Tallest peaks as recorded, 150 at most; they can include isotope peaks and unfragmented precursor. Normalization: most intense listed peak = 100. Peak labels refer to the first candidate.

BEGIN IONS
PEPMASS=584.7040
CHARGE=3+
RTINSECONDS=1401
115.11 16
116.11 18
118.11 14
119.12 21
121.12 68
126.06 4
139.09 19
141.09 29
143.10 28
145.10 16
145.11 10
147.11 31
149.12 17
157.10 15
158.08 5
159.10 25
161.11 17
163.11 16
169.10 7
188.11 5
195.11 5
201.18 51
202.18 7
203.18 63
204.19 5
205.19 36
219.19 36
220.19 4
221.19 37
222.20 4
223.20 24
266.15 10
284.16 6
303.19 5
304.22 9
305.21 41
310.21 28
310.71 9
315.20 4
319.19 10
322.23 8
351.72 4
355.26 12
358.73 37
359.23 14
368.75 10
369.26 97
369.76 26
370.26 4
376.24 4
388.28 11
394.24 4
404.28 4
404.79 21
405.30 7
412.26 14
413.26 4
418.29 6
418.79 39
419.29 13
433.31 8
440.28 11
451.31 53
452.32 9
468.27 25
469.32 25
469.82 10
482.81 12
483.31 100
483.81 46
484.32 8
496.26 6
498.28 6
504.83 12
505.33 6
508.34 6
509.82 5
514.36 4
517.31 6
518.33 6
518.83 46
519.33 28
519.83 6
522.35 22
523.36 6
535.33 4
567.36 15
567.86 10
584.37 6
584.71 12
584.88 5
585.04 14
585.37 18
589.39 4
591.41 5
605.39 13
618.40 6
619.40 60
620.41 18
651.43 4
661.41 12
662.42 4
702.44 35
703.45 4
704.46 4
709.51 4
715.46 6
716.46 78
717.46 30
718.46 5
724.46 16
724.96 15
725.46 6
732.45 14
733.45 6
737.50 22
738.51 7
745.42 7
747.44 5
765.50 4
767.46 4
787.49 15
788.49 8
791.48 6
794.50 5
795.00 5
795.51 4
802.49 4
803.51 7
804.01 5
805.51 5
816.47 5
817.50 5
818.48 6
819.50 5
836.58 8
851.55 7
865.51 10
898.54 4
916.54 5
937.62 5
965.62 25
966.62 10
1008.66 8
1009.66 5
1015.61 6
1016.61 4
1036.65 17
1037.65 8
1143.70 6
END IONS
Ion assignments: 483.31 -> b3²⁺; 369.26 -> b1²⁺; 716.46 -> y4; 121.12 -> reporter ion; 619.40 -> y3; 451.31 -> y1; 483.81 -> b3²⁺ iso1; 518.83 -> b4²⁺; 305.21 -> tag ion; 418.79 -> b2²⁺; 358.73 -> y4²⁺; 717.46 -> y4 iso1; 310.21 -> y3²⁺; 519.33 -> b4²⁺ iso1; 369.76 -> b1²⁺ iso1; 965.62 -> b3; 522.35 -> y2; 737.50 -> b1; 119.12 -> reporter ion; 116.11 -> reporter ion; 620.41 -> y3 iso1; 585.37 -> parent³⁺ iso2; 1036.65 -> b4; 115.11 -> reporter ion; 567.36 -> b5²⁺; 787.49 -> y5; 359.23 -> y4²⁺ iso1; 585.04 -> parent³⁺ iso1; 118.11 -> reporter ion; 419.29 -> b2²⁺ iso1; 584.71 -> parent³⁺; 966.62 -> b3 iso1; 452.32 -> y1 iso1; 310.71 -> y3²⁺ iso1; 1008.66 -> a4; 433.31 -> y1-H2O; 836.58 -> b2; 1037.65 -> b4 iso1; 484.32 -> b3²⁺ iso2; 788.49 -> y5 iso1; 169.10 -> AP internal; 738.51 -> b1 iso1; 519.83 -> b4²⁺ iso2; 1015.61 -> y7; 523.36 -> y2 iso1; 718.46 -> y4 iso2; 916.54 -> y6; 509.82 -> b4-H2O²⁺; 937.62 -> a3; 1009.66 -> a4 iso1; 709.51 -> a1; 1016.61 -> y7 iso1; 370.26 -> b1²⁺ iso2
Leading candidate: [+304.2054]-K[+304.2054]VEAPPAK[+304.2054]
Confidence: very high
Mods: an iTRAQ 8-plex tag on the N-terminus, an iTRAQ 8-plex tag on K1 and an iTRAQ 8-plex tag on K8; Monoisotopic mass: 1751.1073 Da; Precursor mass error: -9.8 ppm; Intensity explained: 53%; Cleavages seen: 7 of 7; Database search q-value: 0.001; Source protein: Titin (A0A480SN35); Order not shown by the fragments: none

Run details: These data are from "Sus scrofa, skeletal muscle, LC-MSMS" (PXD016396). Sample from Sus scrofa domesticus. Experimental condition: run type: fraction series; strain: Duroc x Landrace x Large White crossbred; material: longissimus dorsi skeletal muscle; multiplexed diets: control (1.31% lysine), lysine deficiency (0.83% lysine), lysine rescue, pooled reference; fraction: 12. Proteins were digested with trypsin. Precursors were fragmented using HCD; instrument: Orbitrap Fusion.